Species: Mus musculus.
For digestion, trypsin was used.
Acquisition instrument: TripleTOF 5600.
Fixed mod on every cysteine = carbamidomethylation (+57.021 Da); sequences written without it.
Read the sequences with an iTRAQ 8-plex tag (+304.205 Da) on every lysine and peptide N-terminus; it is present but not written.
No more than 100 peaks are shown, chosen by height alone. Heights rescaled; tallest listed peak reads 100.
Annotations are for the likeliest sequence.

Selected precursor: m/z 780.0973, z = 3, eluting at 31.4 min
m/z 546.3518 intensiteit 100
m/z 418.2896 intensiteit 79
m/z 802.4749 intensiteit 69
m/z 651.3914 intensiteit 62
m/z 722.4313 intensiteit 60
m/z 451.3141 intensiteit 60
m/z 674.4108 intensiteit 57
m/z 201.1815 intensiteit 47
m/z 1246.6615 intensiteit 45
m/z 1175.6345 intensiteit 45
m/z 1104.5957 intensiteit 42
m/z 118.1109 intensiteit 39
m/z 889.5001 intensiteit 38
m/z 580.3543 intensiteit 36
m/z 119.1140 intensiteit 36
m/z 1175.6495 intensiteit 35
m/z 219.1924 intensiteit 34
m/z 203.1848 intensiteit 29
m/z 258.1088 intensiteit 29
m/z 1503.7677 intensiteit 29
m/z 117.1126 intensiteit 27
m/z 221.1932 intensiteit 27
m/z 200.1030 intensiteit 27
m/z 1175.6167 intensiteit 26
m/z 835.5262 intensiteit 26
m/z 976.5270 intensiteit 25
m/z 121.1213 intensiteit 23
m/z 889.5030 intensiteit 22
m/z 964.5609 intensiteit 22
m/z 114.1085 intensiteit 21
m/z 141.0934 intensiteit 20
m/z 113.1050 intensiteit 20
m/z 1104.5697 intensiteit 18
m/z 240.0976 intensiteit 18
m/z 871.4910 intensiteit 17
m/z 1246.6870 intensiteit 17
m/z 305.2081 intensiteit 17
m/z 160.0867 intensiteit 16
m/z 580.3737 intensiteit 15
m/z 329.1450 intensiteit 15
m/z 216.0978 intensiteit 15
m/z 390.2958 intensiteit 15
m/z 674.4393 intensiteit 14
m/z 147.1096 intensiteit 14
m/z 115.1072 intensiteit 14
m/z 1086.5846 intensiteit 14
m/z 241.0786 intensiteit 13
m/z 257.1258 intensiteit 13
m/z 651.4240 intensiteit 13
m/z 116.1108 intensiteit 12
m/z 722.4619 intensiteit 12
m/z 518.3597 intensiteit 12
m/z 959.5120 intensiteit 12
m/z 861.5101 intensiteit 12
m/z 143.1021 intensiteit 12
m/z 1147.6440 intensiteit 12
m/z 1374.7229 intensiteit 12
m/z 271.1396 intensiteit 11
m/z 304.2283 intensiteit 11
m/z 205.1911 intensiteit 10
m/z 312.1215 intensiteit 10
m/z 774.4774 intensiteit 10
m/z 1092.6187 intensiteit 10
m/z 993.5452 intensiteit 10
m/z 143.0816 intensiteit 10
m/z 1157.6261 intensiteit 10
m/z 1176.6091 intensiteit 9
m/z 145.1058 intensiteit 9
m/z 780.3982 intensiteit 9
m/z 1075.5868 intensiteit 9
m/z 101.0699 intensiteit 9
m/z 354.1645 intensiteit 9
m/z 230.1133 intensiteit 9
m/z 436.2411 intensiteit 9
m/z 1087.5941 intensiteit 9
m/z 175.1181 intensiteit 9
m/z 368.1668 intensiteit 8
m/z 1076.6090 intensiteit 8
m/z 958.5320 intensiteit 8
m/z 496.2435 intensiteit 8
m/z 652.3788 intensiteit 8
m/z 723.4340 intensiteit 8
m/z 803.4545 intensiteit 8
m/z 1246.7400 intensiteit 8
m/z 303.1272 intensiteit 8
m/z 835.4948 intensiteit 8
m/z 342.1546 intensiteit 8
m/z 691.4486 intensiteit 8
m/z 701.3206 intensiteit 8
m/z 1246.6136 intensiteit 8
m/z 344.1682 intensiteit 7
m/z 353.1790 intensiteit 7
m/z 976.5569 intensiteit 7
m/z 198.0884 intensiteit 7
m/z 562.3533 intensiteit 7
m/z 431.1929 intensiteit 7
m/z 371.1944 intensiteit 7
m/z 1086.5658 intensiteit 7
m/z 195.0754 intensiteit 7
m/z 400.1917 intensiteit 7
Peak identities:
451.3141 → y1
580.3543 → y2
651.3914 → y3
722.4313 → y4
835.5262 → y5
964.5609 → y6
1092.6187 → y7
418.2896 → b1
546.3518 → b2
674.4108 → b3
802.4749 → b4
889.5030 → b5
976.5270 → b6
1104.5957 → b7
1175.6345 → b8
1246.6615 → b9
1374.7229 → b10
1503.7677 → b11
562.3533 → y2-H2O
1075.5868 → y7-NH3
871.4910 → b5-H2O
958.5320 → b6-H2O
959.5120 → b6-NH3
1086.5846 → b7-H2O
1157.6261 → b8-H2O
390.2958 → a1
518.3597 → a2
774.4774 → a4
861.5101 → a5
143.0816 → int(AA)
198.0884 → int(QS-H2O)
200.1030 → int(QA)
216.0978 → int(QS)
230.1133 → int(QE-CO)
240.0976 → int(QE-H2O)
257.1258 → int(QQ)
258.1088 → int(QE)
271.1396 → int(QAA)
303.1272 → int(QSS)
329.1450 → int(AQE)
101.0699 → imm Q
113.1050 → reporter
114.1085 → reporter
115.1072 → reporter
116.1108 → reporter
117.1126 → reporter
118.1109 → reporter
119.1140 → reporter
121.1213 → reporter
723.4340 → y4+i
1087.5941 → b7-H2O+i
ID: LQQQSSQAAQELAAEK (99%)
PTMs: only the fixed ones; Theoretical neutral mass: 2337.2750 Da; Bond coverage: 15 of 15; Protein match: Early endosome antigen 1 (Eea1, Q8BL66); Measured neutral mass: 2337.270 Da; Order taken from the database: none